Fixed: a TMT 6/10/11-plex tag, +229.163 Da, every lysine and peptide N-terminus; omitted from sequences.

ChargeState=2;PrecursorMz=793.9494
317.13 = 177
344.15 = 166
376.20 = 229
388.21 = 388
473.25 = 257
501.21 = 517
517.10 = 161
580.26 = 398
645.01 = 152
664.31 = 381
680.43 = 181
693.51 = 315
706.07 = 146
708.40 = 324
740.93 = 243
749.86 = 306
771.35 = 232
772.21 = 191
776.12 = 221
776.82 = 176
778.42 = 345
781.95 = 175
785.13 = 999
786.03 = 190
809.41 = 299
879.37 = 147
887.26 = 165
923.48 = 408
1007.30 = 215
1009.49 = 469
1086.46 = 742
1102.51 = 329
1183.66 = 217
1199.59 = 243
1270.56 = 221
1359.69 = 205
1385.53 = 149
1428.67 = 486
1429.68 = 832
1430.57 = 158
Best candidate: SAIYNTQGFK (0.99)
Modifications: only the fixed ones
Theoretical neutral mass: 1585.8870 Da
Share of listed intensity explained: 50%
Backbone bonds with an ion: 8 of 9
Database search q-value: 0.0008
Protein match: Phospholipase D1 (PLD1, Q13393)
Species: Homo sapiens
Neutral mass: 1585.884 Da
Residues whose order the peaks leave open: G8-F9
Peak assignments:
317.13 = 177 <b1>
344.15 = 166 <none>
376.20 = 229 <y1>
388.21 = 388 <b2>
473.25 = 257 <a3>
501.21 = 517 <b3>
517.10 = 161 <none>
580.26 = 398 <y3>
645.01 = 152 <none>
664.31 = 381 <b4>
680.43 = 181 <none>
693.51 = 315 <none>
706.07 = 146 <none>
708.40 = 324 <y4>
740.93 = 243 <none>
749.86 = 306 <none>
771.35 = 232 <none>
772.21 = 191 <none>
776.12 = 221 <none>
776.82 = 176 <none>
778.42 = 345 <b5>
781.95 = 175 <none>
785.13 = 999 <prec-H2O++>
786.03 = 190 <none>
809.41 = 299 <y5>
879.37 = 147 <b6>
887.26 = 165 <none>
923.48 = 408 <y6>
1007.30 = 215 <none>
1009.49 = 469 <none>
1086.46 = 742 <y7>
1102.51 = 329 <none>
1183.66 = 217 <none>
1199.59 = 243 <y8>
1270.56 = 221 <y9>
1359.69 = 205 <none>
1385.53 = 149 <none>
1428.67 = 486 <none>
1429.68 = 832 <none>
1430.57 = 158 <none>

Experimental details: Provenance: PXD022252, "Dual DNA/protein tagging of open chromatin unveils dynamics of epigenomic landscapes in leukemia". The sample was taken from Homo sapiens. Experimental condition: material: nuclear lysate; extract: streptavidin enrichment of biotin-tagged chromatin proteins. Digest: trypsin. Acquisition details: instrument LTQ Orbitrap, fragmentation CID. Fragment tolerance: 0.5 m/z.